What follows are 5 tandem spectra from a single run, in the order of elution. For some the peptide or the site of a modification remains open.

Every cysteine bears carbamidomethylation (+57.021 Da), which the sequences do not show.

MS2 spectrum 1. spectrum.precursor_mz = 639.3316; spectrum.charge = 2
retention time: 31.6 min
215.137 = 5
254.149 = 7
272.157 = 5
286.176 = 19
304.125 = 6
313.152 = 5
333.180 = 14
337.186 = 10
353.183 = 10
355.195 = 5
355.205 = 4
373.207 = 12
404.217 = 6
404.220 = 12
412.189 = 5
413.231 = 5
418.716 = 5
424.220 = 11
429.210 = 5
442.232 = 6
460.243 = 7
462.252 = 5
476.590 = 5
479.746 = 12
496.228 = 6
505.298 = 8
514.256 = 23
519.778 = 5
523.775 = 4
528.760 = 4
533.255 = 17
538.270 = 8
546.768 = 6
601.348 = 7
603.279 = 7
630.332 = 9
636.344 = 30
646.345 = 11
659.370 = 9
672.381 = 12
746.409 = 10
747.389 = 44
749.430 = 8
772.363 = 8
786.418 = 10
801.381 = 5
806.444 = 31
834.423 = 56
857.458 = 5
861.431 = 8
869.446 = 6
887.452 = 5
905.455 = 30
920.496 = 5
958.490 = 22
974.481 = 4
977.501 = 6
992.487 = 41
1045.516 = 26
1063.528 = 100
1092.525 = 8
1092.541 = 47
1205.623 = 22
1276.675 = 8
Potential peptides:
1. TLASASTLEAEGK [99%]
Assignments: 215.137 -> b2, 286.176 -> b3, 333.180 -> y3, 355.195 -> b4-H2O, 373.207 -> b4, 404.217 -> y4, 533.255 -> y5, 630.332 -> precursor-H2O 2+, 646.345 -> y6, 747.389 -> y7, 834.423 -> y8, 887.452 -> y9-H2O, 905.455 -> y9, 974.481 -> y10-H2O, 992.487 -> y10, 1045.516 -> y11-H2O, 1063.528 -> y11

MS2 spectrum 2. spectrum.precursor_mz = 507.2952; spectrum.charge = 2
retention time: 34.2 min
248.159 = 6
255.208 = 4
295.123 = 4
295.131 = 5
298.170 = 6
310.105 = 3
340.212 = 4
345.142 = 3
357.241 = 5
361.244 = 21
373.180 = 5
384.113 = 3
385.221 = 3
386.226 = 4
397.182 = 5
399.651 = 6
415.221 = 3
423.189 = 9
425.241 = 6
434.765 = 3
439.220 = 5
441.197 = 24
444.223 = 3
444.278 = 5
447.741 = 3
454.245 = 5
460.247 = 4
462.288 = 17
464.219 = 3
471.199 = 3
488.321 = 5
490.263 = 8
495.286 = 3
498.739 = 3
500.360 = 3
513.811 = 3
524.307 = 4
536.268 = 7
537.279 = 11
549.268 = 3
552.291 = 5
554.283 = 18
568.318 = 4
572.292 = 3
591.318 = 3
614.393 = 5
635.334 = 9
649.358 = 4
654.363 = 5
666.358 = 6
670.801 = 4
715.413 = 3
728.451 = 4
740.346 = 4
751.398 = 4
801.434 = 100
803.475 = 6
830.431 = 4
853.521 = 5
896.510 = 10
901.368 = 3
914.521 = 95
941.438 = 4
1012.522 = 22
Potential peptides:
1. VLD(-18.01)ELTLTK [50%]
2. VLDE(-18.01)LTLTK [35%]
3. anything else [15%]
Positional isomers that this scan does not fully resolve.
Assignments for the leading candidate: 248.159 -> y2, 361.244 -> y3, 439.220 -> b4, 441.197 -> D(-18.01)ELT internal, 444.278 -> y4-H2O, 462.288 -> y4, 635.334 -> b6-H2O, 801.434 -> y7, 896.510 -> y8-H2O, 914.521 -> y8

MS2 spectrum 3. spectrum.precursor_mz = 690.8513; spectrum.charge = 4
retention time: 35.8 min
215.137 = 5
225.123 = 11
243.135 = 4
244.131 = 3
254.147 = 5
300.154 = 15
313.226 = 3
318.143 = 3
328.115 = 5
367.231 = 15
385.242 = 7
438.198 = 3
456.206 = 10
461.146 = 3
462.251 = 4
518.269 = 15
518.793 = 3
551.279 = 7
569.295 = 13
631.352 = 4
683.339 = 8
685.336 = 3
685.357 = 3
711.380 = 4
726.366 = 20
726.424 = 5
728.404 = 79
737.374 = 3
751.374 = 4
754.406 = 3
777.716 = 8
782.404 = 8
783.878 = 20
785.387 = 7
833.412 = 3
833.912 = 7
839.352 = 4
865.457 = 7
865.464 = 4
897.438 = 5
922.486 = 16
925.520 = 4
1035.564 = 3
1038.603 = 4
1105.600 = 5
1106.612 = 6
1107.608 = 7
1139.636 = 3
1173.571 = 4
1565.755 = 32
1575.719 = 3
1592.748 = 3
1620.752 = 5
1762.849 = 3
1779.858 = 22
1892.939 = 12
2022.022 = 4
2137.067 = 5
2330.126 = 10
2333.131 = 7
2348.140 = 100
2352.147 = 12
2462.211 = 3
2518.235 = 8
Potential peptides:
1. ELGIPDDKLNVN(+0.98)GGACALGHPIGASGAR [98%]
Assignments: 215.137 -> a2, 225.123 -> b2-H2O, 243.135 -> b2, 244.131 -> DK internal, 300.154 -> b3, 328.115 -> PDD internal, 456.206 -> PDDK internal, 518.269 -> y6, 569.295 -> PDDKL internal, 631.352 -> y7, 683.339 -> PDDKLN internal, 711.380 -> y8-NH3, 726.366 -> y16 2+, 728.404 -> y8, 783.878 -> y17 2+, 833.412 -> y18 2+, 865.464 -> y9, 922.486 -> y10, 1035.564 -> y11, 1106.612 -> y12, 1107.608 -> y12 isotope, 1779.858 -> y19, 1892.939 -> y20, 2330.126 -> y24-H2O, 2348.140 -> y24, 2518.235 -> y26

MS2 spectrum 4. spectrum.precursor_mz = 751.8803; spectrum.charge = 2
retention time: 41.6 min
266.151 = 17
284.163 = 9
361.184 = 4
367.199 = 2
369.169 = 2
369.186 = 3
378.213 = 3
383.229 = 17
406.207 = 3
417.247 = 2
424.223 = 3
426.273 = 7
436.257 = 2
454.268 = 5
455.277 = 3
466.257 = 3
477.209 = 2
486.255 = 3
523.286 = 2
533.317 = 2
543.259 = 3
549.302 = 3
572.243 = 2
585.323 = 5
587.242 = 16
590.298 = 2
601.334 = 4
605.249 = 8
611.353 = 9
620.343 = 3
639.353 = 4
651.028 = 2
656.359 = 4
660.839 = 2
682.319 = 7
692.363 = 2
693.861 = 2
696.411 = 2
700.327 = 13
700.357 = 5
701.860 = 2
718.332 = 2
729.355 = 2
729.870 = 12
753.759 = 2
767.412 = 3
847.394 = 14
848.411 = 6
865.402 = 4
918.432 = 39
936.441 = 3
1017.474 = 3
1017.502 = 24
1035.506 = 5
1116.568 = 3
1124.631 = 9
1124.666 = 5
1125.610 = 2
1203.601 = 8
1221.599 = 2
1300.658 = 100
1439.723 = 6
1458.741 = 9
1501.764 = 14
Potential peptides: no confident match

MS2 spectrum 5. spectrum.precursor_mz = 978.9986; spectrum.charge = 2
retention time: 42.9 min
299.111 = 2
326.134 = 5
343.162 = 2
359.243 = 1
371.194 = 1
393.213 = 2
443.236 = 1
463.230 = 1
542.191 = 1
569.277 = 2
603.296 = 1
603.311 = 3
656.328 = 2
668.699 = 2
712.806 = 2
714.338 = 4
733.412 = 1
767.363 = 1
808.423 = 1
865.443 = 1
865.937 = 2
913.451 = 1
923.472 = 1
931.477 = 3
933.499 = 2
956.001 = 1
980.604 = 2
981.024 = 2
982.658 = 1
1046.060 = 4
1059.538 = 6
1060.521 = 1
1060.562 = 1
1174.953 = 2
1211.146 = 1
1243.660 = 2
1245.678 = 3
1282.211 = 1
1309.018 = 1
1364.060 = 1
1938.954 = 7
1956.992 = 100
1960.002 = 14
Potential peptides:
1. LNDLEEALQQ(+0.98)AKEDLAR [80%]
2. LNDLEEALQ(+0.98)QAKEDLAR [10%]
3. anything else [10%]
Positional isomers that this scan does not fully resolve.
Assignments for the leading candidate: 326.134 -> b3-NH3, 343.162 -> b3, 359.243 -> y3, 603.311 -> y5, 714.338 -> b6, 767.363 -> b7-H2O, 865.443 -> y15 2+, 865.937 -> y15 2+ isotope, 913.451 -> y16-H2O 2+, 931.477 -> y8, 1059.538 -> y9, 1243.660 -> y11, 1956.992 -> precursor

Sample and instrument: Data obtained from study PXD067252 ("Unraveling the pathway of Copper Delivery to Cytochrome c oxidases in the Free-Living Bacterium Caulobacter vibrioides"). Derived from Caulobacter vibrioides NA1000. Sample conditions: strain: NA1000; material: whole cells. The digestion used trypsin. Data acquired on timsTOF Pro.